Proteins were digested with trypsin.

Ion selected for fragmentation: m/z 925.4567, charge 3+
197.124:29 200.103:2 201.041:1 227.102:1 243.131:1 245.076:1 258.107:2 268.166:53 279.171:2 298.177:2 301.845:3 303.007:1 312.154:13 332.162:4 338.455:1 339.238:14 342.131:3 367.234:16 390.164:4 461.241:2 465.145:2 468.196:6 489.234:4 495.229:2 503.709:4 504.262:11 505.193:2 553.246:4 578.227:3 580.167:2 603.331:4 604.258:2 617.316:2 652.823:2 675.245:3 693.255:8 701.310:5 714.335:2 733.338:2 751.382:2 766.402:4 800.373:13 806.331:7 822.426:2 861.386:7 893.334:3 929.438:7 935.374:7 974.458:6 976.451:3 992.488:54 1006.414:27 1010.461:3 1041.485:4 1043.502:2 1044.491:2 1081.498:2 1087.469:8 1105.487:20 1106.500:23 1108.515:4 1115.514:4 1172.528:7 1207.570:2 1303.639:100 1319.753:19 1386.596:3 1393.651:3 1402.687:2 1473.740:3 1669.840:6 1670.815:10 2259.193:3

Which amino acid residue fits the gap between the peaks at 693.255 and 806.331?
Gap of 113.076 observed, consistent with residue mass 113.084 for leucine or isoleucine (L/I).

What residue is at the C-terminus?
L/I, leucine or isoleucine.

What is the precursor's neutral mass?
Subtract 1.00728 from the m/z and multiply the result by 3: 2773.348 Da.

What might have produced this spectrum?
IM(ox)AMDDLEAVPVAVPVDPEYVKDEL - highly likely or IMAM(ox)DDLEAVPVAVPVDPEYVKDEL - less likely
The fragments leave the site open.

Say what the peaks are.
m/z 504.262: y4
m/z 603.331: y5 +V
m/z 766.402: y6 +Y
m/z 992.488: y8 +PE
m/z 1303.639: y11 +PVD
m/z 1402.687: y12 +V
m/z 1473.740: y13 +A
m/z 1669.840: y15 +PV
m/z 332.162: b3 +IM(ox)A
m/z 578.227: b5 +MD
m/z 693.255: b6 +D
m/z 806.331: b7 +L
m/z 935.374: b8 +E
m/z 1006.414: b9 +A
m/z 1105.487: b10 +V
m/z 243.131: y2-18
m/z 268.166: b3-64
m/z 675.245: b6-18
m/z 1041.485: b10-64
m/z 1087.469: b10-18
m/z 227.102: PE internal
m/z 245.076: DE internal
m/z 312.154: PVD internal
m/z 367.234: AVPV internal
m/z 390.164: PEY internal
m/z 465.145: M(ox)AMD internal
m/z 489.234: PEYV internal
m/z 505.193: DPEY internal
m/z 701.310: PVDPEY internal
m/z 1106.500: b10 13C

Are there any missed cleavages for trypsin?
n = 1; after K22.

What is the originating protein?
Mannosyl-oligosaccharide glucosidase (SMACR_02532, A0A8S8ZRW4), residues 808 to 832.

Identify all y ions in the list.
y4, y5, y6, y8, y11, y12, y13 and y15.

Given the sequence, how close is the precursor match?
We calculate m/z 925.4553, so the error is +1.5 ppm.